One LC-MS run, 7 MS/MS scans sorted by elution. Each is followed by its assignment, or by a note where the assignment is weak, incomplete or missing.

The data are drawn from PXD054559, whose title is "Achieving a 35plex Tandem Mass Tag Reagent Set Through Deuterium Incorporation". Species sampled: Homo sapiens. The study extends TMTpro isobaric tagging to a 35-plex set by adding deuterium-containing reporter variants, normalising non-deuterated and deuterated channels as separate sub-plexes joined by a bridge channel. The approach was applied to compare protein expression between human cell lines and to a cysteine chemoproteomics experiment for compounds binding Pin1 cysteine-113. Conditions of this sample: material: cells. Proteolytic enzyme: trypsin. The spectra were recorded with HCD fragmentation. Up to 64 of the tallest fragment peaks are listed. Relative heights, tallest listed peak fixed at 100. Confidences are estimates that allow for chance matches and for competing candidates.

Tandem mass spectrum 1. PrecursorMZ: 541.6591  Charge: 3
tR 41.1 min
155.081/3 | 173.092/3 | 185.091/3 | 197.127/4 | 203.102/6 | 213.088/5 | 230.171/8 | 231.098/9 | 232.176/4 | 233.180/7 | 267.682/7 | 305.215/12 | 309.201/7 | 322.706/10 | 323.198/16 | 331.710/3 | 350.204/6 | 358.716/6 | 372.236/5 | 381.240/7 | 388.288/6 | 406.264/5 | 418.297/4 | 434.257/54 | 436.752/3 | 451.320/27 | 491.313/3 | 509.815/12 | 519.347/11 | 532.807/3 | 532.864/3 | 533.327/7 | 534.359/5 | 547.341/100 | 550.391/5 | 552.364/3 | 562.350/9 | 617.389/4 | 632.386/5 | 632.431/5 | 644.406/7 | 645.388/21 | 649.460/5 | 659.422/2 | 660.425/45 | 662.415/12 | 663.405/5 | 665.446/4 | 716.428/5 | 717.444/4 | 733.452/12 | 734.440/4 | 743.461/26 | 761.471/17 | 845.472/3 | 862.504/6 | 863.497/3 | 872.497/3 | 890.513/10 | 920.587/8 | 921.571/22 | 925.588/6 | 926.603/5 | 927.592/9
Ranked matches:
#1 [+304.2071]-ELITEAQT[-18.0106]K[+304.2071] (0.90)
PTMs: a TMTpro tag on the N-terminus, dehydration on T8 and a TMTpro tag on K9
Bonds covered: 8 of 8
Organism: Homo sapiens
Order taken from the database: none
Peaks accounted for: 203.102 = internal TE-CO, 213.088 = internal TE-H2O, 231.098 = internal TE, 267.682 = y2^2, 305.215 = cleaved tag, 322.706 = y3-H2O^2, 323.198 = y3-NH3^2, 331.710 = y3^2, 358.716 = y4-NH3^2, 406.264 = a1, 434.257 = b1, 451.320 = y1, 519.347 = a2, 534.359 = y2, 547.341 = b2, 632.431 = a3, 644.406 = y3-H2O, 645.388 = y3-NH3, 660.425 = b3, 662.415 = y3, 716.428 = y4-NH3, 733.452 = y4, 743.461 = b4-H2O, 761.471 = b4, 845.472 = y5-NH3, 872.497 = b5-H2O, 890.513 = b5

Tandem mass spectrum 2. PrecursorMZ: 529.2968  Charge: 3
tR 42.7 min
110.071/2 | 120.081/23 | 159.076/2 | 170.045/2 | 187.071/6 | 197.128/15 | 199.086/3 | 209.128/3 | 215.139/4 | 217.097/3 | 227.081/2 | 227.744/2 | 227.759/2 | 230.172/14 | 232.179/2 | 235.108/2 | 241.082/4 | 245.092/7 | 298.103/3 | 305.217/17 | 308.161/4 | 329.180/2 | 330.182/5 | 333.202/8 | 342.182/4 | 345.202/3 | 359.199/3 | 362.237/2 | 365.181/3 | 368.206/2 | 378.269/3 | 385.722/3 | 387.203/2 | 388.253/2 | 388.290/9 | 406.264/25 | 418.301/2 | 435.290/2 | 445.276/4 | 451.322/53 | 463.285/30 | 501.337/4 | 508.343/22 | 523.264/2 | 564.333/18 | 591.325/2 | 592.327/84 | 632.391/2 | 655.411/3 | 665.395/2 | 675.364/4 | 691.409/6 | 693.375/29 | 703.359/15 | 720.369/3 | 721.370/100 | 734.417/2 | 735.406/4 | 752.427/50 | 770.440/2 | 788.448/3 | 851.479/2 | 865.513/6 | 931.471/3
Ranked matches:
#1 [+304.2071]-TGEEIN[-17.0265]FGK[+304.2071] (0.75)
Peaks accounted for: 120.081 = imm(F), 159.076 = internal GE-CO, 187.071 = internal GE, 217.097 = internal N[-17.0265]F-CO, 245.092 = internal N[-17.0265]F, 305.217 = cleaved tag, 368.206 = y4-NH3^2, 378.269 = a1, 406.264 = b1, 435.290 = a2, 445.276 = b2-H2O, 451.322 = y1, 463.285 = b2, 508.343 = y2, 564.333 = a3, 592.327 = b3, 655.411 = y3, 693.375 = a4, 703.359 = b4-H2O, 721.370 = b4, 734.417 = y4-H2O, 735.406 = y4-NH3, 752.427 = y4, 865.513 = y5, 931.471 = b6

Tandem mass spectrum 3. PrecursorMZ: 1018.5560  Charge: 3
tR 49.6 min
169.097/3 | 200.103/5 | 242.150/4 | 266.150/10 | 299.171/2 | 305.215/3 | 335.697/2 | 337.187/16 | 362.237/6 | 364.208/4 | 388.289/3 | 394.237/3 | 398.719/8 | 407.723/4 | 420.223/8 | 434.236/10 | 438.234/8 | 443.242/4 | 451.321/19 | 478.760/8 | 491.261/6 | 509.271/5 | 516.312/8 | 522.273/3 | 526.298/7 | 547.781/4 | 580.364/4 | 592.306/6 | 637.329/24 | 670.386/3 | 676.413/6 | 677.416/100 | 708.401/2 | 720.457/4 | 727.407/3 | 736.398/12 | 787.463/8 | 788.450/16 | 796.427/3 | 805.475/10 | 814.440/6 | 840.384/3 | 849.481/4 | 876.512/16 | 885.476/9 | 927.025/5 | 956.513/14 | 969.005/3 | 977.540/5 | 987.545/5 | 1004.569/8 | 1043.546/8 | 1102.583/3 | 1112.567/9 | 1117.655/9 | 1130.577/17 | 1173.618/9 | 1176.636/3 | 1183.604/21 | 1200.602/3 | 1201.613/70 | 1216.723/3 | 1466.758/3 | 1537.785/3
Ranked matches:
#1 [+304.2071]-GPGPGGSAASSAPPAATAQVLQAQPEK[+304.2071] (0.99)
PTMs: a TMTpro tag on the N-terminus and a TMTpro tag on K27
Bonds covered: 20 of 26
Organism: Homo sapiens
Order taken from the database: P2-G3, P4-G5, P13-A15, T17-Q19
Peaks accounted for: 169.097 = internal AP, 200.103 = internal AQ, 242.150 = internal LQ, 266.150 = internal APP, 299.171 = internal AQV, 305.215 = cleaved tag, 337.187 = internal APPA, 362.237 = b1, 394.237 = y4-H2O^2, 438.234 = internal PPAAT, 451.321 = y1, 509.271 = internal PPAATA, 516.312 = b3, 580.364 = y2, 670.386 = b5, 677.416 = y3, 727.407 = b6, 787.463 = y4-H2O, 788.450 = y4-NH3, 796.427 = b7-H2O, 805.475 = y4, 814.440 = b7, 876.512 = y5, 885.476 = b8, 927.025 = y15^2, 956.513 = b9, 987.545 = y6-NH3, 1004.569 = y6, 1043.546 = b10, 1102.583 = a11, 1112.567 = b11-H2O, 1117.655 = y7, 1130.577 = b11, 1173.618 = a12, 1183.604 = b12-H2O, 1201.613 = b12, 1216.723 = y8, 1466.758 = b15, 1537.785 = b16

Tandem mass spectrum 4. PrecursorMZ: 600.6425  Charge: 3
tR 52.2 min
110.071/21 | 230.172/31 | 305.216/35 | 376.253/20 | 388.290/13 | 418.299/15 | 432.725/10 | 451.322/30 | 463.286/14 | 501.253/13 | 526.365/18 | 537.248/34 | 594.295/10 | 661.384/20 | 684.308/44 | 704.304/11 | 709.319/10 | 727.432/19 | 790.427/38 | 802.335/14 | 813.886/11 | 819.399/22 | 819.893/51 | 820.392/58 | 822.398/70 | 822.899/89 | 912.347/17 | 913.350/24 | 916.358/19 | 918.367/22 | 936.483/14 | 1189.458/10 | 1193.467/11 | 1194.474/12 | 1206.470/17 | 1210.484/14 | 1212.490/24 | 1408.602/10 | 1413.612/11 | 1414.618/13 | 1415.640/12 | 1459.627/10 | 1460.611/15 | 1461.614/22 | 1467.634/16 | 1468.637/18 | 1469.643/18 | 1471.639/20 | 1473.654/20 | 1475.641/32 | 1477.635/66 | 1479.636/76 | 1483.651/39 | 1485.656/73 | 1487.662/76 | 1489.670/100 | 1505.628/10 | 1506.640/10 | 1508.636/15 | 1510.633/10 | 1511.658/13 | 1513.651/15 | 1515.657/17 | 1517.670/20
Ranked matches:
#1 [+304.2071]-ASLMNDDFEK[+304.2071] with a sodium ion in place of a proton (+21.982 Da); the site is not settled (0.40)
Peaks accounted for: 305.216 = cleaved tag, 376.253 = b1, 432.725 = y4^2, 451.322 = y1, 463.286 = b2, 727.432 = y3, 936.483 = b6

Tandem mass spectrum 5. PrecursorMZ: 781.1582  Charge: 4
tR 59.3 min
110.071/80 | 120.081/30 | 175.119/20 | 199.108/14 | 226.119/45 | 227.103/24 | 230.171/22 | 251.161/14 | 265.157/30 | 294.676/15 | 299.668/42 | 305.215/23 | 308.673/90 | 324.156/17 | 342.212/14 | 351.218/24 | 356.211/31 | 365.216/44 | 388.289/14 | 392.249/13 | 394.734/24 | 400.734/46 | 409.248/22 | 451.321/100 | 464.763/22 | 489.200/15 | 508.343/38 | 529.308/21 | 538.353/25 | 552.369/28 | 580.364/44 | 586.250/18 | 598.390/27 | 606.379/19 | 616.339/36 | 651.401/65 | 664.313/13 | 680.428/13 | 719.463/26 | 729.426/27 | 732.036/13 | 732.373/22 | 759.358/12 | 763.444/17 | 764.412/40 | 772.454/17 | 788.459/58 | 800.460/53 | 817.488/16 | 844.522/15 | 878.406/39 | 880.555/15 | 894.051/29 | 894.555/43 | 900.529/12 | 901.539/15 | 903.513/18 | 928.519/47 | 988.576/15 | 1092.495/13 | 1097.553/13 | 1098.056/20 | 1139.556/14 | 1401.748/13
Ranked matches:
#1 [+304.2071]-SHSLAQPPEFDSGVETFSIHAEK[+304.2071] (0.99)
PTMs: a TMTpro tag on the N-terminus and a TMTpro tag on K23
Bonds covered: 12 of 22
Organism: Homo sapiens
Order taken from the database: P7-F17
Peaks accounted for: 110.071 = imm(H), 120.081 = imm(F), 199.108 = internal PE-CO, 226.119 = internal QP, 227.103 = internal PE, 265.157 = b2^2, 299.668 = b3-H2O^2, 305.215 = cleaved tag, 308.673 = b3^2, 324.156 = internal PPE, 356.211 = b4-H2O^2, 365.216 = b4^2, 392.249 = b1, 394.734 = y4^2, 400.734 = b5^2, 451.321 = y1, 464.763 = b6^2, 489.200 = internal PEFD, 529.308 = b2, 580.364 = y2, 586.250 = internal PPEFD, 616.339 = b3, 651.401 = y3, 729.426 = b4, 732.036 = y17^3, 732.373 = y17^3+i, 788.459 = y4, 800.460 = b5, 900.529 = a6, 901.539 = y5, 928.519 = b6, 988.576 = y6, 1097.553 = y17^2, 1098.056 = y17^2+i

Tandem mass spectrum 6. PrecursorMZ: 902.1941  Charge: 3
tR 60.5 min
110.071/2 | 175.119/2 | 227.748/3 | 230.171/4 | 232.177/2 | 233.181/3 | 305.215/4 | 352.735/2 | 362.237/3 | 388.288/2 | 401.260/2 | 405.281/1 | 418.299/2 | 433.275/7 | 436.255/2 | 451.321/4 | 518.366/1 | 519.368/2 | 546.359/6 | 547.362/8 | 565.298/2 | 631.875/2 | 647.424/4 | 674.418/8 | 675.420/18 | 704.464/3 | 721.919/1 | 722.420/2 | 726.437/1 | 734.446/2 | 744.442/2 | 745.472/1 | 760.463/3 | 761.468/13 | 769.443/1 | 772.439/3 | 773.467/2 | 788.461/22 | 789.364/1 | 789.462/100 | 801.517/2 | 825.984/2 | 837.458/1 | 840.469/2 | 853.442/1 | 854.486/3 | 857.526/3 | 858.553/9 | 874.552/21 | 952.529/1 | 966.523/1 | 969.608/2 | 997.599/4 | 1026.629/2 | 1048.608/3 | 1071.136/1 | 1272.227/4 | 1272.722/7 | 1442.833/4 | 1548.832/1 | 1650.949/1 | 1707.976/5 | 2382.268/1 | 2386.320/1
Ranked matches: no reliable match

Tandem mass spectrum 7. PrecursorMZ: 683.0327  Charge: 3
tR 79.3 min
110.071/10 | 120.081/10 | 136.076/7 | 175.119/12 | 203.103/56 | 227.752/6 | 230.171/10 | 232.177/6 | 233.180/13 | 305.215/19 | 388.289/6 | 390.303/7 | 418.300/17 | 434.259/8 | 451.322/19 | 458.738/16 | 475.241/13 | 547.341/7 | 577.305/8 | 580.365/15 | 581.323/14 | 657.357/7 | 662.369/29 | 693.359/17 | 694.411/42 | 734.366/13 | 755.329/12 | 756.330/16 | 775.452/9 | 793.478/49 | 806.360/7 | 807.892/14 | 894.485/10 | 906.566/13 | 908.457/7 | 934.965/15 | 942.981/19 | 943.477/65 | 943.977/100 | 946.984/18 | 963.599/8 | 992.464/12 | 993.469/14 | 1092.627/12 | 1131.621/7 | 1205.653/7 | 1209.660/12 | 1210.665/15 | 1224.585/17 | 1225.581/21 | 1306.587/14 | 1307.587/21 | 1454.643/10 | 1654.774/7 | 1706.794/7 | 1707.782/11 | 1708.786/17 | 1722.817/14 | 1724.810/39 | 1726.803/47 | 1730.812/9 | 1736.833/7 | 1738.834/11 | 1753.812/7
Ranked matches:
#1 [+304.2071]-LEDLLQDAQDEK[+304.2071] plus a sodium ion in place of a proton (+21.982 Da), site not determined (0.40)
Peaks accounted for: 305.215 = cleaved tag, 390.303 = a1, 418.300 = b1, 451.322 = y1, 458.738 = y5^2, 547.341 = b2, 580.365 = y2, 662.369 = b3, 693.359 = y9^2, 775.452 = b4, 1131.621 = b7